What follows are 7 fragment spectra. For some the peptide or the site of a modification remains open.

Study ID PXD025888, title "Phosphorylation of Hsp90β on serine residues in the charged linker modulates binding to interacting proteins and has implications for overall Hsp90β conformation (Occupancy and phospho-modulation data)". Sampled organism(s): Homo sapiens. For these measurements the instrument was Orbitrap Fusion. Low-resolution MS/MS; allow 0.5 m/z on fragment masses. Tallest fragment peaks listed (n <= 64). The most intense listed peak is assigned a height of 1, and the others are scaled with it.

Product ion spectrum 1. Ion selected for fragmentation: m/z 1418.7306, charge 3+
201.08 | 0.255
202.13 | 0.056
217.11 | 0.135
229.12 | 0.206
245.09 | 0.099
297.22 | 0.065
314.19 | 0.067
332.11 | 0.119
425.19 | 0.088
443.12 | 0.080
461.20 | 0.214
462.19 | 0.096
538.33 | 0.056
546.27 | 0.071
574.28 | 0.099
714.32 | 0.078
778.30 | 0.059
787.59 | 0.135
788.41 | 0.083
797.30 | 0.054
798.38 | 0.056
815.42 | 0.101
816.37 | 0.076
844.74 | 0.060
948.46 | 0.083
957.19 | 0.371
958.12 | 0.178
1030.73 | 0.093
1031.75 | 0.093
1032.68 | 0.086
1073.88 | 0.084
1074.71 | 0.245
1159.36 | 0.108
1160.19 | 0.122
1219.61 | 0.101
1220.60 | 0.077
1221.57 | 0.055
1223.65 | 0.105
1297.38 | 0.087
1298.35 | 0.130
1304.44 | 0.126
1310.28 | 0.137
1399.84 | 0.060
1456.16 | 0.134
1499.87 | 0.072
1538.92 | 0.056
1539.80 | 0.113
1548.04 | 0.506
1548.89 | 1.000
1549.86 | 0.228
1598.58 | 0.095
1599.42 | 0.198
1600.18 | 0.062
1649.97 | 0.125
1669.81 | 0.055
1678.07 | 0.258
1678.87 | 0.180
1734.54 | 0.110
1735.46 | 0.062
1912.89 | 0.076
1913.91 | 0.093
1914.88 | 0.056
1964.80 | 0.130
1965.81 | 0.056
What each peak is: none
Assignment: unidentified
Observed mass: 4253.170 Da

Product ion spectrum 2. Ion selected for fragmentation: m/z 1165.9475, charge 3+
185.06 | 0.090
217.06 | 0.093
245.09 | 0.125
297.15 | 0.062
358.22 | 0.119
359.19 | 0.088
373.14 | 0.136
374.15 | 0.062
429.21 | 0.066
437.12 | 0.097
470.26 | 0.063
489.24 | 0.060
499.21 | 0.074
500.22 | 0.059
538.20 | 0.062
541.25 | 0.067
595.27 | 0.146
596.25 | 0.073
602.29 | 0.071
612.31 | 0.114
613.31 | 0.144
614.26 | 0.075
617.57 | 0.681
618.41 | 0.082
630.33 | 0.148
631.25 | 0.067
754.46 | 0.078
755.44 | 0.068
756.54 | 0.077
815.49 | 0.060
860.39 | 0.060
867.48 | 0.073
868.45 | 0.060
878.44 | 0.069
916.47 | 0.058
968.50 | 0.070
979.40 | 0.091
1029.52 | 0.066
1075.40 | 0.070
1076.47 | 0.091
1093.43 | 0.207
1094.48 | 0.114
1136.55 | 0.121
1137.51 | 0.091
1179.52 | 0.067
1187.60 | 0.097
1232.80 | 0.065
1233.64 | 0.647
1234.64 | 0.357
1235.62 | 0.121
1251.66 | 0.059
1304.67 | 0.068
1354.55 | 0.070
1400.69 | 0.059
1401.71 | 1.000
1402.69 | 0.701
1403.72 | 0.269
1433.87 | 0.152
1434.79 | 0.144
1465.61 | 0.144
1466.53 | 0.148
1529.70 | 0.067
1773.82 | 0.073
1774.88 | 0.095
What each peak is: none
Assignment: unassigned
Observed mass: 3494.821 Da

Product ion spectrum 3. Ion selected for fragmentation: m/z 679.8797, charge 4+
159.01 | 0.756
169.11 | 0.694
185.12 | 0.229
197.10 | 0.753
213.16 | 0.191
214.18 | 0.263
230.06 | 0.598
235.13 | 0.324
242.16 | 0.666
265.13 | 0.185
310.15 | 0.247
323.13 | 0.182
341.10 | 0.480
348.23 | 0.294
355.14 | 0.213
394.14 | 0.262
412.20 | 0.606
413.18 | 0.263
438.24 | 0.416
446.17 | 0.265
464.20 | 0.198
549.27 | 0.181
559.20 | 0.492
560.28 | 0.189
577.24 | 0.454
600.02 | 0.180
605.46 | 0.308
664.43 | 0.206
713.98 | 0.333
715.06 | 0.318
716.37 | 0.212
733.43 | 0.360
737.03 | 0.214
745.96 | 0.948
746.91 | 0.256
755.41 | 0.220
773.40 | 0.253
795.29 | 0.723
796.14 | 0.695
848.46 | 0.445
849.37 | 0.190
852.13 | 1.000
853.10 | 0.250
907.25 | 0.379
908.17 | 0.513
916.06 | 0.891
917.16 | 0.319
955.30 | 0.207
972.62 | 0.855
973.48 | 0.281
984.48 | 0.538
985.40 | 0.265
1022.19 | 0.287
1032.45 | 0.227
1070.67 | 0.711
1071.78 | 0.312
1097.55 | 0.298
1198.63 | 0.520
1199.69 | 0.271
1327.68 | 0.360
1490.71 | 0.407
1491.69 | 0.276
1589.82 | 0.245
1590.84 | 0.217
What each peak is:
159.01  b2
230.06  b3
348.23  y3
446.17  b5-H2O
464.20  b5
549.27  a6 or y9²⁺
559.20  b6-H2O
560.28  b6-H2O 13C
577.24  b6
600.02  y10²⁺
605.46  y5
664.43  y11²⁺
713.98  y18³⁺
716.37  y6-NH3
733.43  y6
737.03  y12-H2O²⁺
745.96  y12²⁺
755.41  b8-H2O
773.40  b8
795.29  y13²⁺
848.46  y7
849.37  y7 13C
852.13  y14²⁺
916.06  y15²⁺
972.62  y16²⁺
984.48  y8
985.40  y8 13C
1022.19  y17²⁺
1070.67  y18²⁺
1097.55  y9
1198.63  y10
1199.69  y10 13C
1327.68  y11
1490.71  y12
1491.69  y12 13C
1589.82  y13
1590.84  y13 13C
Assignment: TGAFSIPVIQIVYETLK[+8.0142]DQQEGK[+8.0142]K[+8.0142] - near certain
Intensity explained: 61% | Observed mass: 2715.490 Da

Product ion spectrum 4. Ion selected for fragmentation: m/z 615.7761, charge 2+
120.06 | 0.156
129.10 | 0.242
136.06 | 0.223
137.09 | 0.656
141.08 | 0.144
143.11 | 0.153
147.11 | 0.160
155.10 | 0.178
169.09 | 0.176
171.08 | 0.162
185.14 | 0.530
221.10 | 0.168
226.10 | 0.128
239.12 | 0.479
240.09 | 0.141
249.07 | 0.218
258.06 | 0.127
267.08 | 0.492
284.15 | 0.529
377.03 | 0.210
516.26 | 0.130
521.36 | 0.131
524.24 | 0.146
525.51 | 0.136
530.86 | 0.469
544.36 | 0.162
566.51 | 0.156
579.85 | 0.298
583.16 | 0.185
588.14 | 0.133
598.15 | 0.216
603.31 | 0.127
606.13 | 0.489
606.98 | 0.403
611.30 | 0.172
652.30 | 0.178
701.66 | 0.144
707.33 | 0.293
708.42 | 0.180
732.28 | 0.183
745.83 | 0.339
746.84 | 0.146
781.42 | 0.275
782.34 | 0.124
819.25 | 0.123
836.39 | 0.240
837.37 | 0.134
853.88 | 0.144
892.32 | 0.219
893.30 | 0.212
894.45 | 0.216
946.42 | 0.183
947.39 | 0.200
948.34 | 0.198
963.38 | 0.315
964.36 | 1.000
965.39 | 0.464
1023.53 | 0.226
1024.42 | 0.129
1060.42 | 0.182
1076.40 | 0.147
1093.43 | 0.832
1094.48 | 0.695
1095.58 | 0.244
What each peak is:
136.06  immonium Y
185.14  y1
239.12  a2
249.07  b2-H2O
267.08  b2
284.15  y2
377.03  b3-H2O
524.24  b4
544.36  y4
707.33  y5
836.39  y6
837.37  y6 13C
946.42  y7-H2O
947.39  b7 or y7-NH3
964.36  y7
965.39  y7 13C
1076.40  y8-NH3
1093.43  y8
1094.48  y8 13C
Assignment: HEQEYMEVR[+10.0083] - near certain
Intensity explained: 43% | Observed mass: 1229.538 Da

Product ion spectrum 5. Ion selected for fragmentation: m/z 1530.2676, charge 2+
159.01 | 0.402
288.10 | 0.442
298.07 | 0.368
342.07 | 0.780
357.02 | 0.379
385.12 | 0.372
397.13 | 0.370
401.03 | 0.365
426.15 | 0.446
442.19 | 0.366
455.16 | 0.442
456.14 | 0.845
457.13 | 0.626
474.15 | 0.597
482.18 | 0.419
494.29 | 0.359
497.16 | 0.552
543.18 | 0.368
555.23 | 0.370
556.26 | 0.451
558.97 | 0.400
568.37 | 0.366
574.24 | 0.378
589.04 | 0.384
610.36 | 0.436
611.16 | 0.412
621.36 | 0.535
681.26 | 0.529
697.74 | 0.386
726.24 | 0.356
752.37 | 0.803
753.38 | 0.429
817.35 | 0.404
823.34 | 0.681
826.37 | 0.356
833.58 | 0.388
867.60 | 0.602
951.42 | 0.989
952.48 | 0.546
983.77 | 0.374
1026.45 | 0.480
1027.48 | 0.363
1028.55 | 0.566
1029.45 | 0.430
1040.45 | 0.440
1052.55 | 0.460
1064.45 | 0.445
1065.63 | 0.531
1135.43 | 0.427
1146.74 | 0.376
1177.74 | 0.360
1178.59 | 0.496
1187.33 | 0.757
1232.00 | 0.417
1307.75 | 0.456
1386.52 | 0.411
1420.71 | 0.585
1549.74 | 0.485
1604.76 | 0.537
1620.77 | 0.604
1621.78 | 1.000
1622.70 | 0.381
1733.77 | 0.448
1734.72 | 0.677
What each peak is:
288.10  b3
456.14  b4-H2O
474.15  b4
497.16  y5
610.36  y6
681.26  y7
752.37  y8
753.38  y8 13C
823.34  y9
867.60  y18²⁺
951.42  y11
952.48  y11 13C
1064.45  y12
1177.74  y13
1386.52  y27²⁺
1420.71  y15
1549.74  y16
1620.77  y17
1733.77  y18
Assignment: GTEWVDPEDPTVIAENELLGAAAAIEAAAK[+8.0142] - near certain
Intensity explained: 35% | Observed mass: 3058.521 Da

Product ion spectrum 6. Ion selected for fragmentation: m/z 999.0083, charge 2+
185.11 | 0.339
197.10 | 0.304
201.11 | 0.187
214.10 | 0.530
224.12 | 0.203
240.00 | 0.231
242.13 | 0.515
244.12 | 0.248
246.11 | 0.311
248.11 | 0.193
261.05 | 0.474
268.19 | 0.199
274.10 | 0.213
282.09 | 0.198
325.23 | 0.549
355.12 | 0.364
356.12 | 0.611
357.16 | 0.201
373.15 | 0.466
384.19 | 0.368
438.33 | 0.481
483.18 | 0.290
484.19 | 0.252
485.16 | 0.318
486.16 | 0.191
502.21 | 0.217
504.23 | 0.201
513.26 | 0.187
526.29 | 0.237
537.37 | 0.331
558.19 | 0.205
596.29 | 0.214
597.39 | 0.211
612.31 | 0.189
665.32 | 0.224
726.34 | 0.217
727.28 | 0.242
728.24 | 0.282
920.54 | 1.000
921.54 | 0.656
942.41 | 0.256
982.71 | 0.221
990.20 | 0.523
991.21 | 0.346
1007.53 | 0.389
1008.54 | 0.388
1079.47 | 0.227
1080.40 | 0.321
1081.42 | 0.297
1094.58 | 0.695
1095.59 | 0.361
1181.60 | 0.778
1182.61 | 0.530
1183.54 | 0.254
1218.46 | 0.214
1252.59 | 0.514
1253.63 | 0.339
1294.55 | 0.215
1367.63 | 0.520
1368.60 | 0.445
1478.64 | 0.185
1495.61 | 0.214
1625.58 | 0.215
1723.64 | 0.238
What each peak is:
214.10  a2
224.12  b2-H2O
242.13  b2
268.19  y2
325.23  y3
355.12  b3-H2O
356.12  b3-NH3
357.16  b3-NH3 13C
373.15  b3
438.33  y4
485.16  b4-NH3
502.21  b4
504.23  y10²⁺
537.37  y5
612.31  b5-H2O
665.32  y6
727.28  b6-H2O
728.24  b6-NH3
920.54  y9
921.54  y9 13C
990.20  parent-H2O²⁺
1007.53  y10
1094.58  y11
1095.59  y11 13C
1181.60  y12
1182.61  y12 13C
1252.59  y13
1253.63  y13 13C
1367.63  y14
1368.60  y14 13C
1478.64  y15-NH3
1495.61  y15
Assignment: QLMEQDASSSPSAQVIGLK[+8.0142] - near certain
Intensity explained: 62% | Observed mass: 1996.002 Da

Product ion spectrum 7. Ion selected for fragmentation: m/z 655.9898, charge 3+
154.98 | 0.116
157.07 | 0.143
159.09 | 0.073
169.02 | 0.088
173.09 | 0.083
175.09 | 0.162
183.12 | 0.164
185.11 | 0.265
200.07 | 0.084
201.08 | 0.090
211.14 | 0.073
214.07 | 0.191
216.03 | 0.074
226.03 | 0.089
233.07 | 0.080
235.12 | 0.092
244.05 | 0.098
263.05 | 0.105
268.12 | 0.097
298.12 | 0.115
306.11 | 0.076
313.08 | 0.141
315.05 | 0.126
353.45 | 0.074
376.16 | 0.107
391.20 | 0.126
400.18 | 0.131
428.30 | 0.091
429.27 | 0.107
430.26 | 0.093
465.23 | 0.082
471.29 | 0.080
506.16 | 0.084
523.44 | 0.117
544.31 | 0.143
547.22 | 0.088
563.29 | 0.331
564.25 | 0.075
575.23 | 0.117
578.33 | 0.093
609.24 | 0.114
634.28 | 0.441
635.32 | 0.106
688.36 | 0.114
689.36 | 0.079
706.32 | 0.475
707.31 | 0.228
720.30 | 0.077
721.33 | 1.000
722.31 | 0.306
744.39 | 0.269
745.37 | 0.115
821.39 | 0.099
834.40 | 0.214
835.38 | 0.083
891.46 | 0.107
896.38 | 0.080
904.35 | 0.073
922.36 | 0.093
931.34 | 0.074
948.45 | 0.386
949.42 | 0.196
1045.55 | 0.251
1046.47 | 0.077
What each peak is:
157.07  a2
185.11  y1 or b2
268.12  y2-H2O
313.08  b3
400.18  y3
428.30  b4
547.22  a5
563.29  y4
564.25  y4 13C
575.23  b5
634.28  y5
635.32  y5 13C
688.36  b6
721.33  y6
722.31  y6 13C
834.40  y7
835.38  y7 13C
891.46  y15²⁺ or b16²⁺
931.34  y8-NH3
948.45  y8
949.42  y8 13C
Assignment: LAQDFLDSQNLSAYNTR[+10.0083] - near certain
Intensity explained: 47% | Observed mass: 1964.948 Da